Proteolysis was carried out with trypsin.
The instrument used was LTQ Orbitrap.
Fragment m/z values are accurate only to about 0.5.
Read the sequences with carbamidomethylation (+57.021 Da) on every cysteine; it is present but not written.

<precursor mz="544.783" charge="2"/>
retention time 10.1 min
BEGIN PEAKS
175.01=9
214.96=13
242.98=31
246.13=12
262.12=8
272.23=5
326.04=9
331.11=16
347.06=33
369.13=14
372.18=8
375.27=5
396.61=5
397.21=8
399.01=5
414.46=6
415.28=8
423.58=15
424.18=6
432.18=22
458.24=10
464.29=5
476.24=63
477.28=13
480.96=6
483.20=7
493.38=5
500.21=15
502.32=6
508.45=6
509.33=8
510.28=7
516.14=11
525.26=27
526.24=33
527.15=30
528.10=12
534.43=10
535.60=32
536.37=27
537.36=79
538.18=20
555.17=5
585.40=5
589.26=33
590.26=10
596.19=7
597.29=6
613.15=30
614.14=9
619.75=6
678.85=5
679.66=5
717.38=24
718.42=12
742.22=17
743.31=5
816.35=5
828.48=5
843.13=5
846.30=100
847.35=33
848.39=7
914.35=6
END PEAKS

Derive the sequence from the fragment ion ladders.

Taking the precursor at m/z 544.783 with its charge of 2+, we get a neutral mass of 1087.551 Da.

Stepping through the y ions from the C-terminus, beginning from water plus a proton (19.018):
y1 175.01: +155.99 = R
y2 246.13: +71.12 = A
y3 347.06: +100.93 = T
y4 476.24: +129.18 = E
y5 589.26: +113.02 = L/I
y6 717.38: +128.12 = K/Q
y7 846.30: +128.92 = E
From the last y ion to the intact peptide (MH+): 242.26 = a gap (could be E + L/I, or K/Q + N, in either order)

b ladder as read from the N-terminus, with a proton (1.007) as the base:
b2 242.98: +241.97 = a gap (could be E + L/I, or K/Q + N, in either order)
b3 372.18: +129.20 = E
b4 500.21: +128.03 = K/Q
b5 613.15: +112.94 = L/I
b6 742.22: +129.07 = E
b7 843.13: +100.91 = T
b8 914.35: +71.22 = A
Delta (MH+ - H2O - last b): 156.20 = R

Reading, N- to C-terminus: [gap 241.97]E(K/Q)LETAR (unresolved stretches are given as masses). Each L may be isoleucine.

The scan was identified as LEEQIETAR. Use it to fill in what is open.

241.97 = LE (calculated 242.127)
Whole peptide: calculated 1087.551 Da, measured 1087.551.

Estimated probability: 0.99
Assigned peaks:
175.01: y1
214.96: a2
242.98: b2
246.13: y2
347.06: y3
372.18: b3
423.58: y7 2+
458.24: y4-H2O
476.24: y4
477.28: y4 13C
483.20: b4-NH3
500.21: b4
535.60: prec-H2O 2+
589.26: y5
590.26: y5 13C
596.19: b5-NH3
613.15: b5
614.14: b5 13C
717.38: y6
718.42: y6 13C
742.22: b6
743.31: b6 13C
843.13: b7
846.30: y7
847.35: y7 13C
914.35: b8